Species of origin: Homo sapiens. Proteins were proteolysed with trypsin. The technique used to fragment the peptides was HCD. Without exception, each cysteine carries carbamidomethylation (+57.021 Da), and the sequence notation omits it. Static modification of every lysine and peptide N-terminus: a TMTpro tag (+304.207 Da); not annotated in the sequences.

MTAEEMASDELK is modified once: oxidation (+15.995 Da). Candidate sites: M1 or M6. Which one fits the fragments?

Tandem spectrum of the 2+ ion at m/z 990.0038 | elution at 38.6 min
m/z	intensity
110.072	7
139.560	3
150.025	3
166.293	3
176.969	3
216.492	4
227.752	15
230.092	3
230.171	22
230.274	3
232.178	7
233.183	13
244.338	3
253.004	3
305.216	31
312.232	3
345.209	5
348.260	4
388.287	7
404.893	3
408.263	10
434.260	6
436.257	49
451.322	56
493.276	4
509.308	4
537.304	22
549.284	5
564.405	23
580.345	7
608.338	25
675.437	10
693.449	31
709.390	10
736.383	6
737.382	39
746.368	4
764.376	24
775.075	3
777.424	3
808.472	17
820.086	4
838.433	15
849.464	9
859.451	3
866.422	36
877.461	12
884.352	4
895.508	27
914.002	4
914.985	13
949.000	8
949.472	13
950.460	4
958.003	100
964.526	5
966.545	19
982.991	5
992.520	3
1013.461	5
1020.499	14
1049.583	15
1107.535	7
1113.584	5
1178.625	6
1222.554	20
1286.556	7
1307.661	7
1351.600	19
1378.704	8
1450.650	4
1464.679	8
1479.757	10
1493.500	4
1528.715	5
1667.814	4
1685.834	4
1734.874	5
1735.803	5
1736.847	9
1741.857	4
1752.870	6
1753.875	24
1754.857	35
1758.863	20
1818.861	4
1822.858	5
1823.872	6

Modification at M6 explains b1 at 436.257, b4 at 737.382 and b5 at 866.422; modification at M1 does not. The site turns out to be M6: MTAEEM(ox)ASDELK.

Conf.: high
Fragment matches: 451.322 is y1 | 564.405 is y2 | 693.449 is y3 | 808.472 is y4 | 895.508 is y5 | 966.545 is y6 | 1113.584 is y7 | 436.257 is b1 | 537.304 is b2 | 608.338 is b3 | 737.382 is b4 | 866.422 is b5 | 1013.461 is b6 | 1286.556 is b9 | 675.437 is y3-H2O | 1049.583 is y7-CH4SO | 1178.625 is y8-CH4SO | 1307.661 is y9-CH4SO | 1378.704 is y10-CH4SO | 1479.757 is y11-CH4SO | 1020.499 is b7-CH4SO | 1107.535 is b8-CH4SO | 1222.554 is b9-CH4SO | 1351.600 is b10-CH4SO | 1464.679 is b11-CH4SO | 408.263 is a1 | 509.308 is a2 | 580.345 is a3 | 709.390 is a4 | 838.433 is a5 | 958.003 is p-CH4SO^2 | 305.216 is tag ion